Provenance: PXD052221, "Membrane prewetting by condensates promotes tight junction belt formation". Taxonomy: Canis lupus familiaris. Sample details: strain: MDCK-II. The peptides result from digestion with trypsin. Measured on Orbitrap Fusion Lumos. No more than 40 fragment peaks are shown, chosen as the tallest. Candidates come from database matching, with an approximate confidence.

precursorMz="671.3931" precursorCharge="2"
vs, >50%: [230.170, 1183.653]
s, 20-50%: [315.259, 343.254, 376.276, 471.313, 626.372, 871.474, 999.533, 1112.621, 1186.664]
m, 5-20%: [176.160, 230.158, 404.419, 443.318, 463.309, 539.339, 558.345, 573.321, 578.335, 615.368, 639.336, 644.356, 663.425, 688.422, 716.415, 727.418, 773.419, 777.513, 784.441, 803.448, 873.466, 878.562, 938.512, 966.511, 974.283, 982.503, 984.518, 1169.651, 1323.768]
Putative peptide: [TMT6plex]-LQSGTSYK[TMT6plex] (confident)
Modifications: a TMT 6/10/11-plex tag on the N-terminus and a TMT 6/10/11-plex tag on K8
Formula: C54[13C]8H102N12[15N]2O18
Calculated monoisotopic mass: 1340.7706 Da
Specificity: one end was not made by the enzyme
Order not shown by the fragments: none
What each peak is: [(230.170, "tag ion"), (343.254, "b1"), (871.474, "y6"), (999.533, "y7"), (376.276, "y1"), (315.259, "a1"), (471.313, "b2"), (626.372, "y3"), (784.441, "y5"), (558.345, "b3"), (539.339, "y2"), (982.503, "y7-NH3"), (615.368, "b4"), (803.448, "b6"), (716.415, "b5"), (727.418, "y4"), (966.511, "b7"), (688.422, "a5"), (938.512, "a7"), (443.318, "a2")]